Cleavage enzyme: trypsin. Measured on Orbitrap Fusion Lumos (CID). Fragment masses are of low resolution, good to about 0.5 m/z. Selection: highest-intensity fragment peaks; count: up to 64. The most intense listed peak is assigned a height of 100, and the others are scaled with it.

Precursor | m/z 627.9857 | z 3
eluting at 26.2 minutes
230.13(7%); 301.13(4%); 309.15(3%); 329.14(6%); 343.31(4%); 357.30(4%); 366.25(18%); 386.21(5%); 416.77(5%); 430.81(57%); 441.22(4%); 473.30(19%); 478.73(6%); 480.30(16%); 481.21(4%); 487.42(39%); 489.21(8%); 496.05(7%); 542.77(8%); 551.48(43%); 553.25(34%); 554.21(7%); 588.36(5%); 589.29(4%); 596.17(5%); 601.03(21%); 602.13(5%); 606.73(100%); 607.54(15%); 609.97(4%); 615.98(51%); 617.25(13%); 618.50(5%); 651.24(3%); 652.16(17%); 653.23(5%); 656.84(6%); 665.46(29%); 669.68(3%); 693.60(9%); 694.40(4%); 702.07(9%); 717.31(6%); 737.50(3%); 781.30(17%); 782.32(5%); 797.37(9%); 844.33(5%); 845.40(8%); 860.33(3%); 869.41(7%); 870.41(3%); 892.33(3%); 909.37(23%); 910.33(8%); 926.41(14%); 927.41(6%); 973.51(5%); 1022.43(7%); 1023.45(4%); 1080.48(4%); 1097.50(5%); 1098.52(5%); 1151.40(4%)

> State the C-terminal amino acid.
Arginine (R).

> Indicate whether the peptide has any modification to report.
Yes. The peptide carries the following: a TMT 6/10/11-plex tag on the N-terminus and oxidation on M13.

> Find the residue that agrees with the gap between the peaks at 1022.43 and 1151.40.
The spacing comes out at 128.97. That corresponds to glutamate (E), residue mass 129.04.

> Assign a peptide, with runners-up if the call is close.
(+229.16)-LHHNEIQEVGSSM(+15.99)R
Confidence in the match: 0.99
Alternatives: n/a

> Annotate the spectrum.
343.31 = b1, 366.25 = b4^2, 430.81 = b5^2, 480.30 = b2, 481.21 = b2 M+1, 487.42 = b6^2, 496.05 = y4, 551.48 = b7^2, 553.25 = y5, 554.21 = y5 M+1, 606.73 = b8-18^2, 615.98 = b8^2, 617.25 = b3, 652.16 = y6, 653.23 = y6 M+1, 665.46 = b9^2, 693.60 = b10^2 or y12-17^2, 702.07 = y12^2, 737.50 = b11^2, 781.30 = y7, 782.32 = y7 M+1, 845.40 = b13-18^2, 860.33 = b5, 909.37 = y8, 910.33 = y8 M+1, 973.51 = b6, 1022.43 = y9, 1023.45 = y9 M+1, 1151.40 = y10

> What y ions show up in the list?
y4, y5, y6, y7, y8, y9, y10 and y12.

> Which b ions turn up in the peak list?
b1, b2, b3, b4, b5, b6, b7, b8, b9 and b11.

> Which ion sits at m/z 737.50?
The peak at m/z 737.50 comes from b11^2, that is, the first 11 residues (LHHNEIQEVGS), charge 2+.

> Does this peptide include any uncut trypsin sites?
The peptide contains none.